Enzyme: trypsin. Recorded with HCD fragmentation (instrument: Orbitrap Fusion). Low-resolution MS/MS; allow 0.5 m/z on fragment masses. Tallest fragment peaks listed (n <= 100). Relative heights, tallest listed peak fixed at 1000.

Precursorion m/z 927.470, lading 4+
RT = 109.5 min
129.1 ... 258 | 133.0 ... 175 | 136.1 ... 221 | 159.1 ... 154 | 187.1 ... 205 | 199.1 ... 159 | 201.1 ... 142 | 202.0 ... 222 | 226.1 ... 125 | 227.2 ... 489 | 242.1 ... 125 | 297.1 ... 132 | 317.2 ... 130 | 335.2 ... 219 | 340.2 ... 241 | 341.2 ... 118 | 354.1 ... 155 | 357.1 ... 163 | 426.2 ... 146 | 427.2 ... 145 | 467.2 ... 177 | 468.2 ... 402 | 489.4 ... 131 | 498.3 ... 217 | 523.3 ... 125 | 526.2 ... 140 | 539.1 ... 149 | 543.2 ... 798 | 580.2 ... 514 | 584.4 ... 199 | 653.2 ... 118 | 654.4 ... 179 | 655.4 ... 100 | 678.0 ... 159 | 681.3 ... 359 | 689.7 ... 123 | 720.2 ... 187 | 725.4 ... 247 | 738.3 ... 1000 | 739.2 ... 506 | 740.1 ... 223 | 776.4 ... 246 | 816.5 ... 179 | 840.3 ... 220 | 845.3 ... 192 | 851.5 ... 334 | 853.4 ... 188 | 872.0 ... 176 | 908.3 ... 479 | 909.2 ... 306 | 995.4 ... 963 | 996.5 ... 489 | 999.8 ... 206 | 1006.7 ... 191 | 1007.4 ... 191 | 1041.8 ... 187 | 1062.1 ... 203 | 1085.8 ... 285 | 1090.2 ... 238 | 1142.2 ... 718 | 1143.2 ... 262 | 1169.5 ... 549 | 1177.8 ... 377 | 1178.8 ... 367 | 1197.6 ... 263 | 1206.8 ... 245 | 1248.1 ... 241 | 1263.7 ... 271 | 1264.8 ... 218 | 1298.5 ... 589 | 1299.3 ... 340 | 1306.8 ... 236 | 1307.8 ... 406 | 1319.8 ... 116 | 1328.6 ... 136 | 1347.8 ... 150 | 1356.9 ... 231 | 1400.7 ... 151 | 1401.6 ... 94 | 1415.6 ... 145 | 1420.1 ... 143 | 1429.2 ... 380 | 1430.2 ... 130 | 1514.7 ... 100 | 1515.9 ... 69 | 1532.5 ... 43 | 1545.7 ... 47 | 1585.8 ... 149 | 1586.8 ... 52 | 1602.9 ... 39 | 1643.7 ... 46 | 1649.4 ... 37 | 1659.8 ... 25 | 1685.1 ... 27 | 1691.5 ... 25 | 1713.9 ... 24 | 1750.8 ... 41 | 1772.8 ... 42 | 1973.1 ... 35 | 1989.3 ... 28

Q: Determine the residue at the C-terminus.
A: It is lysine (K).

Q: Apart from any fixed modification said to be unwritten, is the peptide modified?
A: No reportable modification.

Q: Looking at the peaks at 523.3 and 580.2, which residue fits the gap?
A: With a residue mass of 57.0, glycine (G) matches the gap of 56.9.

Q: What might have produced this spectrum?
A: SNPQAELIKDVYGIDDALRAIAGDSVSGLGTGGMSTK
Match probability: 0.99
Could also be: nothing close

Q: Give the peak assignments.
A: 335.2 is y3 | 523.3 is y5 | 580.2 is y6 | 681.3 is y7 | 738.3 is y8 | 851.5 is y9 | 426.2 is y9^2 | 908.3 is y10 | 995.4 is y11 | 1090.2 is y23^2 | 1169.5 is y35^3 | 202.0 is b2 | 853.4 is b8 | 1415.6 is b13 | 1643.7 is b15 | 1085.8 is b20^2 | 1142.2 is b21^2 | 1177.8 is b22^2 | 1263.7 is b24^2 | 872.0 is b25^3 | 1356.9 is b26^2 | 1400.7 is b27^2 | 1429.2 is b28^2 | 317.2 is y3-H2O | 720.2 is y8-H2O | 1532.5 is y31-NH3^2 | 1347.8 is b26-H2O^2 | 498.3 is y11^2 or b5 | 1197.6 is b23-NH3^2 or b23-H2O^2 | 1420.1 is b28-NH3^2 or b28-H2O^2 | 136.1 is immonium Y | 739.2 is y8+i | 909.2 is y10+i | 996.5 is y11+i

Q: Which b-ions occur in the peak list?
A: b2, b8, b13, b15, b20, b21, b22, b24, b25, b26, b27 and b28.

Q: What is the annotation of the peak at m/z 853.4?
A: m/z 853.4 is identified as b8, representing the first 8 residues (SNPQAELI), charge 1+.

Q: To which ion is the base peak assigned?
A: What appears at m/z 738.3 is y8, namely the last 8 residues (GTGGMSTK), charge 1+.